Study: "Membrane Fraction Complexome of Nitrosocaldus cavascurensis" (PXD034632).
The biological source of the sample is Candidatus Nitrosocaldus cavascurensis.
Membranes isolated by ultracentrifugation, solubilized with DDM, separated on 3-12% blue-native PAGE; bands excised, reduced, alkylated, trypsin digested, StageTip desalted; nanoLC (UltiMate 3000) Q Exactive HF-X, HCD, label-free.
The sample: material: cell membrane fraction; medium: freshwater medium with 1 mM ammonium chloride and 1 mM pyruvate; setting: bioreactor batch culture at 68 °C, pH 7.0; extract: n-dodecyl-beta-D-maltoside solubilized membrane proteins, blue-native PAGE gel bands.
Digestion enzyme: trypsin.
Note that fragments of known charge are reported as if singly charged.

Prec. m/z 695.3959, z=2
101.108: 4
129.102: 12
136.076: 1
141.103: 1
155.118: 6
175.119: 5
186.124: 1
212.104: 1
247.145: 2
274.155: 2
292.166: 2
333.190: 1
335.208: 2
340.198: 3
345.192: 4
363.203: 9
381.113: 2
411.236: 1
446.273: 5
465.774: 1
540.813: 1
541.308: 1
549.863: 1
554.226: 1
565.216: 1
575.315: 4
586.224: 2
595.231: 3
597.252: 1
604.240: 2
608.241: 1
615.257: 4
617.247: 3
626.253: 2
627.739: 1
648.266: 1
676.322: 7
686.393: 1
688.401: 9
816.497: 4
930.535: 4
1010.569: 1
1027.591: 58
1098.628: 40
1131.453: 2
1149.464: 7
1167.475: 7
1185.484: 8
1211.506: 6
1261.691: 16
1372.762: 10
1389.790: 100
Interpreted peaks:
1389.790 → precursor
1027.591 → y9
1098.628 → y10
1261.691 → y11
688.401 → y6
363.203 → b3
175.119 → y1
446.273 → y4
930.535 → y8
575.315 → y5
816.497 → y7
101.108 → a1
345.192 → b3-H2O
340.198 → internal PNK
335.208 → a3
274.155 → b2-H2O
292.166 → b2
1010.569 → y9-NH3
136.076 → Y immonium
540.813 → y10-H2O^2
686.393 → precursor-H2O^2
465.774 → y8^2
212.104 → internal PN
333.190 → y3
541.308 → y10-NH3^2
411.236 → internal APNK
Assignment: KYAPNKLELASR
Probability: 0.99
Modified residues: none; Monoisotopic mass: 1388.7776 Da; Cleavages seen: 10 of 11; Protein match: Fumarate reductase flavoprotein subunit (frdA, A0A2K5AQ17); Organism: Candidatus Nitrosocaldus